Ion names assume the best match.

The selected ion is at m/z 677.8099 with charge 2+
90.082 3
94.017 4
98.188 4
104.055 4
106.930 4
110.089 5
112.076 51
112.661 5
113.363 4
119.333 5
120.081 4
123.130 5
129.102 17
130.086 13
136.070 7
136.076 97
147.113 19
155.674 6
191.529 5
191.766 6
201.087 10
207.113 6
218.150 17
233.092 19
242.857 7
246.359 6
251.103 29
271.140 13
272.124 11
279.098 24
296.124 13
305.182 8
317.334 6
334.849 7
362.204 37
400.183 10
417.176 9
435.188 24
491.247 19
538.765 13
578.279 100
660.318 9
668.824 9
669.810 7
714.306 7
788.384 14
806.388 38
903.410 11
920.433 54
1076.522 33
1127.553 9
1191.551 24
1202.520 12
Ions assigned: {"y1-H2O": 129.10, "y1-NH3": 130.09, "Y immonium": 136.08, "y1": 147.11, "y2": 218.15, "a2": 251.10, "internal-K[+27.9949]N": 271.14, "internal-DK[+27.9949]": 272.12, "b2": 279.10, "y3": 305.18, "y4": 362.20, "internal-K[+27.9949]NE": 400.18, "b3-H2O": 417.18, "b3": 435.19, "y5": 491.25, "y10(2+)": 538.77, "y6": 578.28, "y7-NH3": 660.32, "y8-H2O": 788.38, "y8": 806.39, "y9-NH3": 903.41, "y9": 920.43, "y10": 1076.52, "y11": 1191.55}
Sequences that fit:
- YDK[+27.9949]NEVSEGSAK | high, 90%
Modified residues: formylation on K3; Chemical formula: C56H87N15O24; Calculated monoisotopic mass: 1353.6048 Da; Precursor mass error: +0.3 ppm; Organism: Prevotella intermedia; Measured neutral mass: 1353.605 Da; Residues the ladder does not order: E5-V6

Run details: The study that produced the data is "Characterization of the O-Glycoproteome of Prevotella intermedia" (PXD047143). Organism: Prevotella intermedia ATCC 25611 = DSM 20706. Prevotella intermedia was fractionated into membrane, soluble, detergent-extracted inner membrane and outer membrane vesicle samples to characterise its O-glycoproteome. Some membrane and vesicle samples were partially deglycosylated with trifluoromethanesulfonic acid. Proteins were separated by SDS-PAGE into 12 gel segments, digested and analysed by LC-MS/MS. Sample conditions: strain: ATCC 25611. The digesting enzyme was trypsin. Instrument: Orbitrap Fusion Lumos.